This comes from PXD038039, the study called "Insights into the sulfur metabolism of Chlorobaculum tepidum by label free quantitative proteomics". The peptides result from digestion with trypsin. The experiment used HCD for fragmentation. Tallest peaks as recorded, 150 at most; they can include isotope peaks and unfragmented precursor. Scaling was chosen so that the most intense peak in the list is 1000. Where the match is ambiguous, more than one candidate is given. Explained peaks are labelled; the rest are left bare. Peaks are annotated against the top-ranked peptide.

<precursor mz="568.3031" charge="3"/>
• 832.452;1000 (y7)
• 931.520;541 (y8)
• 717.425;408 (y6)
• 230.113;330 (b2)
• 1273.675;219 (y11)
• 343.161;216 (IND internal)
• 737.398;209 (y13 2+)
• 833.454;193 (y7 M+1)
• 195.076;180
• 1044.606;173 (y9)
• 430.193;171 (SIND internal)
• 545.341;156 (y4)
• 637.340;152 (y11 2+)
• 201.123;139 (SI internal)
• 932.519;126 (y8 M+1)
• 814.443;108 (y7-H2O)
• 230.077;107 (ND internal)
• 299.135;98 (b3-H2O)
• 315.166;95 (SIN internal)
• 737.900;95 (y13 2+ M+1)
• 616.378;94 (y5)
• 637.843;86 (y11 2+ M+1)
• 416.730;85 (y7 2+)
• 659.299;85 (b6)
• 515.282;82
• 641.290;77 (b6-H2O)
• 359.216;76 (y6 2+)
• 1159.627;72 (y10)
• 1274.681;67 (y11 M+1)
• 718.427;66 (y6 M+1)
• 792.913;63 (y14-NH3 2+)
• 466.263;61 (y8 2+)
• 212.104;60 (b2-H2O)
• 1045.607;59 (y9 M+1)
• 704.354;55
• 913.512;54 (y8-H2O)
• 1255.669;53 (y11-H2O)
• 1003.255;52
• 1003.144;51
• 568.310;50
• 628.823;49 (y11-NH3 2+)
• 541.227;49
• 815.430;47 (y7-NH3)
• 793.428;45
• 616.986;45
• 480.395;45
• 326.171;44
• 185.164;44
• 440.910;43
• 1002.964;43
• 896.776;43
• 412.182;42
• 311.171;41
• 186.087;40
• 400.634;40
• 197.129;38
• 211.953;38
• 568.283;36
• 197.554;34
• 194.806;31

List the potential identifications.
{"TQSINDLVDTALREK": "99%"}

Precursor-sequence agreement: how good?
With a calculated m/z of 568.3039, the error comes to -1.3 ppm.

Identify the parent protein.
Ferritin (ftn, Q8KBP5), residues 98 to 112.

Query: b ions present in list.
b2 and b6.

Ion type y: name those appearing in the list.
y4, y5, y6, y7, y8, y9, y10, y11 and y13.